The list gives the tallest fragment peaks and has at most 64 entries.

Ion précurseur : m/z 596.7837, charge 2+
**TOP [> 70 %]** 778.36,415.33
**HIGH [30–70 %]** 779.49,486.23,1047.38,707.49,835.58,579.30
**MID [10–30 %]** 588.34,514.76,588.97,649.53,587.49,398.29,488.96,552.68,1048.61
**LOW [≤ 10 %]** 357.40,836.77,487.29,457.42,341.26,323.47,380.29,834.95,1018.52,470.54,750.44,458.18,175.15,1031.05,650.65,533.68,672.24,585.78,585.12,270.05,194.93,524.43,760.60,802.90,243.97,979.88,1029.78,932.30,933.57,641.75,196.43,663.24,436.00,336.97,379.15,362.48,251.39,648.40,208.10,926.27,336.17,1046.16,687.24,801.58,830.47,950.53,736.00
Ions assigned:
415.33 y4
707.49 y6
357.40 b3
486.23 b4
649.53 b5
778.36 b6
835.58 b7
341.26 y3-NH3
398.29 y4-NH3
760.60 b6-H2O
750.44 a6
487.29 b4 isotope
650.65 b5 isotope
779.49 b6 isotope
836.77 b7 isotope
Best hit: GRE[Methyl]EYEGPNK, probability 75% / GREE[Methyl]YEGPNK, probability 10%

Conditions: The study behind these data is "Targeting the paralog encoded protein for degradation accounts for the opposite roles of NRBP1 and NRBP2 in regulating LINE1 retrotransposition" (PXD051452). The sample is from Homo sapiens. Sample details: strain: MCF-7; material: cells; extract: immunoprecipitate, in-gel trypsin digest. The protein sample was treated with trypsin for digestion. The fragment scans are low resolution (about ±0.5 m/z).